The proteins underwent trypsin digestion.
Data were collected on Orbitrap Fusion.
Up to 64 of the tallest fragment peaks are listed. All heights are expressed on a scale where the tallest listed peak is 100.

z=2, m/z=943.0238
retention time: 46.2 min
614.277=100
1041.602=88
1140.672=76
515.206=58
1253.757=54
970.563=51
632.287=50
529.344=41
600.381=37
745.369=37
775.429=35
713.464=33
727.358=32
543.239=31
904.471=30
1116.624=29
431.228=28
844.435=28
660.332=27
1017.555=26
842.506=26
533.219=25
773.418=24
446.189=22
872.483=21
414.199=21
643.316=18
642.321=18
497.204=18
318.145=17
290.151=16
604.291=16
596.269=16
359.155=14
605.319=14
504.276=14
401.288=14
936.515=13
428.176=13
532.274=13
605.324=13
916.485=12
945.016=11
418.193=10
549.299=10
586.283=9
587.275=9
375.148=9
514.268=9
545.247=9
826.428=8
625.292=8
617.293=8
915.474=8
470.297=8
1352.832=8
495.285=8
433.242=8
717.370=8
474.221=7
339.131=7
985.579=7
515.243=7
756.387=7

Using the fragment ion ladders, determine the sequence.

For the precursor at m/z 943.0238 in charge state 2+, the neutral mass is 1884.033 Da.

y fragments, read from the C-terminus, starting with one water and one proton (19.018):
y? 401.288: +382.270 = a gap, not read here
y? 529.344: +128.056 = Q
y? 600.381: +71.037 = A
y? 713.464: +113.083 = L/I
y? 842.506: +129.042 = E
y? 970.563: +128.057 = Q
y? 1041.602: +71.039 = A
y? 1140.672: +99.070 = V
y? 1253.757: +113.085 = L/I
y? 1352.832: +99.075 = V
How far from the last y ion to MH+? 532.21 = a gap, not read here

b-ion series, N-terminus onward, starting at 1.007 (a proton):
b? 375.148: +374.141 = a gap, not read here
b? 446.189: +71.041 = A
b? 533.219: +87.030 = S
b? 632.287: +99.068 = V
b? 745.369: +113.082 = L/I
b? 844.435: +99.066 = V
b? 915.474: +71.039 = A

That gives <gap 374.141>ASVLVAQELAQ<gap 382.270>; these steps do not settle the rest. Leu and Ile weigh the same, so both are written L.

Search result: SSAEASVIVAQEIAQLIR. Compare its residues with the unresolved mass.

SSAE accounts for the 374.141 gap (calc. 374.144).
LIR accounts for the 382.270 gap (calc. 382.269).
Whole peptide: calculated 1884.032 Da, measured 1884.033.

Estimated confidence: 0.99
Ions assigned: {"b7-H2O": 614.277, "y9": 1041.602, "y10": 1140.672, "b6-H2O": 515.206, "y11": 1253.757, "y8": 970.563, "b7": 632.287, "y4": 529.344, "y5": 600.381, "b8": 745.369, "y6": 713.464, "b8-H2O": 727.358, "b9": 844.435, "y7": 842.506, "b6": 533.219, "b5": 446.189, "a7": 604.291, "internal SAEA": 359.155, "y3": 401.288, "b5-H2O": 428.176, "a5": 418.193, "b4": 375.148, "b9-H2O": 826.428, "b10": 915.474, "y12": 1352.832}